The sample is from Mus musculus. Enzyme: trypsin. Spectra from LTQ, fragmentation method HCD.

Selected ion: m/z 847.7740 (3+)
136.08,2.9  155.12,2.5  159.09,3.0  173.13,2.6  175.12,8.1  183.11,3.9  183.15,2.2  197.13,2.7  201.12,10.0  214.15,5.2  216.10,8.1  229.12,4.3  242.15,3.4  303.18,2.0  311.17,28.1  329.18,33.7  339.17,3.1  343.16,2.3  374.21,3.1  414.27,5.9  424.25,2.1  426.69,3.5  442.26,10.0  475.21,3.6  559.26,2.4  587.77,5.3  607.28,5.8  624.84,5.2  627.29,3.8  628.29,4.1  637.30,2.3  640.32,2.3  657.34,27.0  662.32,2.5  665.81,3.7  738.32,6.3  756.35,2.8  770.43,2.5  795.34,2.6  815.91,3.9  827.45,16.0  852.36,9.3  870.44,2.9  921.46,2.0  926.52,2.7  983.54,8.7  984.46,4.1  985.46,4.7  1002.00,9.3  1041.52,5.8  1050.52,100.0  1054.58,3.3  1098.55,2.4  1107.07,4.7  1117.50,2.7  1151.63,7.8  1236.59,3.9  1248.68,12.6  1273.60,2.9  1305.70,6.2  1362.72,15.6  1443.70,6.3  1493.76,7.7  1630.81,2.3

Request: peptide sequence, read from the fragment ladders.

A precursor at m/z 847.7740 with charge 3+ means a neutral mass of 2540.300 Da.

The y series is read from the C-terminus and starts from water plus a proton (19.018):
y1 175.12: +156.10 = R
y2 303.18: +128.06 = Q
y3 374.21: +71.03 = A
y5 657.34: +283.13 = possibly P + W (order not shown)
y6 770.43: +113.09 = L/I
y7 827.45: +57.02 = G
y8 926.52: +99.07 = V
y9 983.54: +57.02 = G
y10 1054.58: +71.04 = A
y11 1151.63: +97.05 = P
y12 1248.68: +97.05 = P
y13 1305.70: +57.02 = G
y14 1362.72: +57.02 = G
y15 1493.76: +131.04 = M
y16 1630.81: +137.05 = H
What remains between the final y ion and the whole peptide (MH+)? 910.50 = an open gap

b ladder (N-terminus first), start = proton (1.007):
b2 201.12: +200.11 = possibly L/I + S, or T + V (order not shown)
b3 329.18: +128.06 = Q
b4 442.26: +113.08 = L/I

Given the precursor mass, the b ion at 442.26 and the y ion at 1630.81 break bonds that are 469.24 apart: an open gap

Reading, N- to C-terminus: {200.11}QL{469.24}HMGGPPAGVGL{283.13}AQR (unresolved stretches are given as masses). Mass does not tell L from I, so L stands for either.

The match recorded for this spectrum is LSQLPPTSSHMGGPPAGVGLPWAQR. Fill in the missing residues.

200.11: LS, 200.116 by calculation
469.24: PPTSS, 469.217 by calculation
283.13: PW, 283.132 by calculation
Its calculated mass is 2540.296 Da, and the precursor gives 2540.300.

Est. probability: 99%
Peak labels: {"immonium W": 159.09, "a2": 173.13, "y1": 175.12, "b2-H2O": 183.11, "b2": 201.12, "QL-CO internal": 214.15, "SQ internal": 216.10, "QL internal": 242.15, "y2": 303.18, "b3-H2O": 311.17, "b3": 329.18, "y3": 374.21, "a4": 414.27, "b4-H2O": 424.25, "b4": 442.26, "PPTSSH internal": 607.28, "y12++": 624.84, "y5-NH3": 640.32, "y5": 657.34, "y6": 770.43, "y16++": 815.91, "y7": 827.45, "y8": 926.52, "y9": 983.54, "y20++": 1002.00, "y21-H2O++": 1041.52, "y21++": 1050.52, "y10": 1054.58, "y22-NH3++": 1098.55, "y22++": 1107.07, "y11": 1151.63, "y12": 1248.68, "y13": 1305.70, "y14": 1362.72, "y15": 1493.76, "y16": 1630.81}